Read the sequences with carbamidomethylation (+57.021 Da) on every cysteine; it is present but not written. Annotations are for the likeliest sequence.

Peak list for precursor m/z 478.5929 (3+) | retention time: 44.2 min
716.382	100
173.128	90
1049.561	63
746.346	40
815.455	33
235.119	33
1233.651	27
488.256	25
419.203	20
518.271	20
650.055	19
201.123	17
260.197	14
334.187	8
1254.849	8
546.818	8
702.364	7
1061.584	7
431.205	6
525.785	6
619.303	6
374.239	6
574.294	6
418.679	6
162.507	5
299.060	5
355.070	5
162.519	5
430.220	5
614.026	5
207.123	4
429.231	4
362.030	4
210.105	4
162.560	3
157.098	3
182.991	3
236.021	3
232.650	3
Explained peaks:
y2+: 260.197
y6+: 716.382
y9+: 1049.561
y11+: 1233.651
b2+: 201.123
a2+: 173.128
PH-CO internal: 207.123
PH internal: 235.119
PHV internal: 334.187
PSPH internal: 419.203
PSPHV internal: 518.271
Best match: TVPSPHVPTEELK (good)
Modified residues: none
Elemental formula: C64H104N16O21
Theoretical neutral mass: 1432.7562 Da
Cleavages seen: 4 of 12
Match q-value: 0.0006
Stretches of unproven order: T1-V2, P3-S4, P5-V7, P8-E11, L12-K13

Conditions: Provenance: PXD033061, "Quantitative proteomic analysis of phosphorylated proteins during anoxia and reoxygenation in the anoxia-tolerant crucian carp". Organism: Carassius carassius. Recorded for this sample: material: brain; extract: phosphopeptides (TiO2 enrichment). Proteolysis: trypsin. Spectra from Q Exactive.